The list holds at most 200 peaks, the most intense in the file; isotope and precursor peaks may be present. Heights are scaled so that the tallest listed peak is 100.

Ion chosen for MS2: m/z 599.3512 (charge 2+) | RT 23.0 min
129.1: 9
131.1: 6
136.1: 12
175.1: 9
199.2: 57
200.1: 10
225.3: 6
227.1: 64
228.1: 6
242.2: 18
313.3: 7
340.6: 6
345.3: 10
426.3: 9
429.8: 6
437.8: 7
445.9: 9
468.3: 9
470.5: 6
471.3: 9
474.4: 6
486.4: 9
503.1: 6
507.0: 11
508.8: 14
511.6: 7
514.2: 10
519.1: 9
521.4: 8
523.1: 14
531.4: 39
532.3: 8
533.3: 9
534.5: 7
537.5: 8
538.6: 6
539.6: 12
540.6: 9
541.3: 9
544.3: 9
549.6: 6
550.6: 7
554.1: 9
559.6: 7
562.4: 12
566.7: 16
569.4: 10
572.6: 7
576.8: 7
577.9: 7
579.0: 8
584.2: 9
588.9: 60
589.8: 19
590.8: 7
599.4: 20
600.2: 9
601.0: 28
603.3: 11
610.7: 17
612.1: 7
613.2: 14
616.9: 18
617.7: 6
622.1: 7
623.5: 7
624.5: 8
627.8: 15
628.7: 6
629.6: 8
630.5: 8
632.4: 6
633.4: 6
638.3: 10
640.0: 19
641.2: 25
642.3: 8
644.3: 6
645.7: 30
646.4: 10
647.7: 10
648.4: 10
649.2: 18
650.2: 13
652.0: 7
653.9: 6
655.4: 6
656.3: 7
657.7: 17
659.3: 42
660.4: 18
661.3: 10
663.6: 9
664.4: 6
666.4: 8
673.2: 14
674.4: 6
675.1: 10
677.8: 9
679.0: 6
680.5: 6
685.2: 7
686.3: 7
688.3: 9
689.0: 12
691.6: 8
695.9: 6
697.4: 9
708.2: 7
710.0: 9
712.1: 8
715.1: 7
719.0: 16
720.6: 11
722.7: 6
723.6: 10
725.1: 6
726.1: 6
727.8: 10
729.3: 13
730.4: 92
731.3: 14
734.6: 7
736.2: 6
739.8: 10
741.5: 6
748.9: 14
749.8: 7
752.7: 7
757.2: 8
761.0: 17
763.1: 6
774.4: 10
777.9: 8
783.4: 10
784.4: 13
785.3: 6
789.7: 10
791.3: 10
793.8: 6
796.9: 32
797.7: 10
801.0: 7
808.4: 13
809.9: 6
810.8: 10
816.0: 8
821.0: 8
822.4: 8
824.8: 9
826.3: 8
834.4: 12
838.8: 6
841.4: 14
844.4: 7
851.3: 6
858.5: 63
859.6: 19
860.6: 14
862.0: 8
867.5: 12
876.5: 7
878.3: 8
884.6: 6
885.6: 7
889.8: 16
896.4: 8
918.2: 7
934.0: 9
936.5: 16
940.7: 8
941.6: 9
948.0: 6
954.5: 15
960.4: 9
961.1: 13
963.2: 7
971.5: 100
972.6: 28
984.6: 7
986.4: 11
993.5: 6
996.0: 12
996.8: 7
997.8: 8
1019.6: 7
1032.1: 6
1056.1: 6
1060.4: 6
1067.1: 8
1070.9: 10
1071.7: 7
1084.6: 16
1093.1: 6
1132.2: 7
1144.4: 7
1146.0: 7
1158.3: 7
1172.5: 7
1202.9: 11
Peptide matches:
1. IILQAQGEVAR (prob. 99%)
Monoisotopic mass: 1196.6877 Da
Error: +0.1 ppm
Matched intensity: 26%
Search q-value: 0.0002
Protein match: Protein HflK (hflK, P57631)
Location: 284-294
Identified fragments:
y1 175.1
a2 199.2
b2 227.1
y3 345.3
b4 468.3
y4 474.4
y5 531.4
y5 iso1 532.3
y6 659.3
y6 iso1 660.4
y7 730.4
y7 iso1 731.3
y8-NH3 841.4
y8 858.5
y8 iso1 859.6
y9-NH3 954.5
y9 971.5
y9 iso1 972.6
y10 1084.6

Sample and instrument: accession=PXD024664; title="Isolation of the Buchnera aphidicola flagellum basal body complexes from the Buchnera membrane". The origin of the sample is Buchnera aphidicola str. APS (Acyrthosiphon pisum). Sample conditions: strain: APS (symbiont of Acyrthosiphon pisum); material: Buchnera cells isolated from pea aphids; host: Acyrthosiphon pisum line LSR1, 4th instar. Digestion of the proteins employed trypsin. The mass spectrometer was Orbitrap Fusion. Fragment masses are of low resolution, good to about 0.5 m/z.